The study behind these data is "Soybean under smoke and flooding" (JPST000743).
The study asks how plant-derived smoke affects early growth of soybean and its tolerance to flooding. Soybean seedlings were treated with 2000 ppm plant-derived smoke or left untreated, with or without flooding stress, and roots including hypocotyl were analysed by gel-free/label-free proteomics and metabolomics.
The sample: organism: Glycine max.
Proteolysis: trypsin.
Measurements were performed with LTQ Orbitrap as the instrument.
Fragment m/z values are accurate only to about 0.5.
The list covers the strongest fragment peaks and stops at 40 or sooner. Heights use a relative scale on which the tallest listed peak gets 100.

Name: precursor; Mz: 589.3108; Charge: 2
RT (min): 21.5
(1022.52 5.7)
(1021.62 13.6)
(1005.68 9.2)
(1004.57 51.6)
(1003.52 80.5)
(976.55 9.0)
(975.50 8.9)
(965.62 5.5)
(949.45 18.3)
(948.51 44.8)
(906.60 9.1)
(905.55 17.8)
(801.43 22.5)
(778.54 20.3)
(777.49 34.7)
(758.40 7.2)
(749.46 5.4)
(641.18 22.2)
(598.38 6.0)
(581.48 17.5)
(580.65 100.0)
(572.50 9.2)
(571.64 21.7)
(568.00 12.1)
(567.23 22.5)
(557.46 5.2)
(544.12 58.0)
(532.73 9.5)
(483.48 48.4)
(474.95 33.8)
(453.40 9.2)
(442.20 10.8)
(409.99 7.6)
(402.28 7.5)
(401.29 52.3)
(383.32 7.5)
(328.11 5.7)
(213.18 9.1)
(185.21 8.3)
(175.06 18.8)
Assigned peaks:
* 175.06 = y1
* 401.29 = y3
* 557.46 = y4
* 409.99 = y6²⁺
* 965.62 = y7
* 483.48 = y7²⁺
* 532.73 = y8²⁺
* 213.18 = b2
* 777.49 = b6
* 1003.52 = b8
* 383.32 = y3-H2O
* 801.43 = y6-NH3
* 948.51 = y7-NH3
* 185.21 = a2
* 749.46 = a6
* 975.50 = a8
* 580.65 = p-H2O²⁺
* 402.28 = y3 M+1
* 778.54 = b6 M+1
* 949.45 = y7-NH3 M+1
* 1004.57 = b8 M+1
Proposed sequence: LVFC(cam)TRPER
Estimated confidence: 99%
Formula: C51H84N16O14S | Monoisotopic mass: 1176.6074 Da | Explained intensity: 65% | Bonds covered: 6 of 8 | Precursor neutral mass: 1176.607 Da | Residues the ladder does not order: C4-T5, P7-E8